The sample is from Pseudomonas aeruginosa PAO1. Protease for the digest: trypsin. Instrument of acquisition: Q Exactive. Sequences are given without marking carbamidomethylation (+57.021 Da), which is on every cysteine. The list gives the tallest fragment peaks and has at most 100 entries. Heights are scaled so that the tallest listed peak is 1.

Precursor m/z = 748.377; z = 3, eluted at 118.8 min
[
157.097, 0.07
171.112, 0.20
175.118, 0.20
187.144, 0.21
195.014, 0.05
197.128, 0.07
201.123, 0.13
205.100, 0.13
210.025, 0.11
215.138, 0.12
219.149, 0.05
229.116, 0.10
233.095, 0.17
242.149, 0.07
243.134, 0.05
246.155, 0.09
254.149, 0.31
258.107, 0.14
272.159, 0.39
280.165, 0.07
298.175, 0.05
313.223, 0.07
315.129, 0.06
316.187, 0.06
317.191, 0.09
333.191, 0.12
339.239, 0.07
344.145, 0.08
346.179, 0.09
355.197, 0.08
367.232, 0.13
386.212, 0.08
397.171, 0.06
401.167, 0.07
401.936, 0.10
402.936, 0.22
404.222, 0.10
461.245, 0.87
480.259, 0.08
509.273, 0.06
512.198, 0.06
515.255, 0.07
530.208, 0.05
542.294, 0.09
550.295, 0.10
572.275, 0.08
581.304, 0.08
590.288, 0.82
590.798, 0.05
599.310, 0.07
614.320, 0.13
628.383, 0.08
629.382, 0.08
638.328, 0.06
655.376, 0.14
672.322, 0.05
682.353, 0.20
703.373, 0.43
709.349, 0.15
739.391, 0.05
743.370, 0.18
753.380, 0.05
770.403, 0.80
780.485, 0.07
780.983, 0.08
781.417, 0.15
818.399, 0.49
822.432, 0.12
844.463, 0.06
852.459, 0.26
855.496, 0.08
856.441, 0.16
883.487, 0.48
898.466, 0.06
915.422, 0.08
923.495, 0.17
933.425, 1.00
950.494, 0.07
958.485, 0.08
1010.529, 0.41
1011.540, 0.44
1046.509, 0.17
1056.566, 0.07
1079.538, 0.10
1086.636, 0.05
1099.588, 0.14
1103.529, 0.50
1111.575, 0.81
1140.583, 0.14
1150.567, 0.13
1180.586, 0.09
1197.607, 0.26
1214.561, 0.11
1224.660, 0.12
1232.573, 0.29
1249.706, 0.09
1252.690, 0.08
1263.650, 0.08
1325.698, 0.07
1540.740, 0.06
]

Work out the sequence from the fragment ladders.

The precursor's neutral mass is 2242.109 Da, given m/z 748.377 and charge 3+.

y ions in order from the C-terminus, measured from water plus a proton (19.018):
y1 175.118: +156.100 = R
y2 246.155: +71.037 = A
y3 317.191: +71.036 = A
y4 404.222: +87.031 = S
y5 461.245: +57.023 = G
y6 590.288: +129.043 = E
y7 703.373: +113.085 = L/I
y8 818.399: +115.026 = D
y9 933.425: +115.026 = D
y10 1046.509: +113.084 = L/I
y11 1103.529: +57.020 = G
y12 1232.573: +129.044 = E
Spacing between the final y ion and MH+: 1010.54 = a gap (residues unknown)

b fragments, read from the N-terminus, starting with one proton (1.007):
b? 313.223: +312.216 = maybe R + R
b? 542.294: +229.071 = a gap that fits D + N (order open)
b? 655.376: +113.082 = L/I
b? 770.403: +115.027 = D
b? 883.487: +113.084 = L/I
b? 1011.540: +128.053 = Q
b? 1140.583: +129.043 = E
b? 1197.607: +57.024 = G
b? 1540.740: +343.133 = a gap (residues unknown)

These singly charged ions give only part of the sequence: [gap 312.216][gap 229.071]LDLQEGLDDLEGSAAR. Read L as L or I.

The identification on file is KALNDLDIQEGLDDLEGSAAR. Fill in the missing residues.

- KAL: calculated 312.216, observed 312.216
- ND: calculated 229.070, observed 229.071
The peptide's calculated mass is 2242.108 Da.

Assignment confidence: almost certain
Fragment annotation:
m/z 171.112: internal-GL
m/z 175.118: y1
m/z 201.123: internal-DL-CO
m/z 215.138: internal-LE-CO
m/z 229.116: internal-DL
m/z 242.149: internal-IQ
m/z 243.134: internal-LE
m/z 246.155: y2
m/z 258.107: internal-QE
m/z 313.223: b3
m/z 315.129: internal-QEG
m/z 317.191: y3
m/z 344.145: internal-DLD
m/z 386.212: y4-H2O
m/z 401.167: internal-GLDD
m/z 404.222: y4
m/z 461.245: y5
m/z 542.294: b5
m/z 572.275: y6-H2O
m/z 590.288: y6
m/z 590.798: b11-NH3++
m/z 599.310: b11++
m/z 655.376: b6
m/z 703.373: y7
m/z 753.380: b7-NH3
m/z 770.403: b7
m/z 818.399: y8
m/z 855.496: a8
m/z 883.487: b8
m/z 915.422: y9-H2O
m/z 933.425: y9
m/z 1011.540: b9
m/z 1046.509: y10
m/z 1103.529: y11
m/z 1140.583: b10
m/z 1180.586: b11-NH3
m/z 1197.607: b11
m/z 1214.561: y12-H2O
m/z 1232.573: y12
m/z 1540.740: b14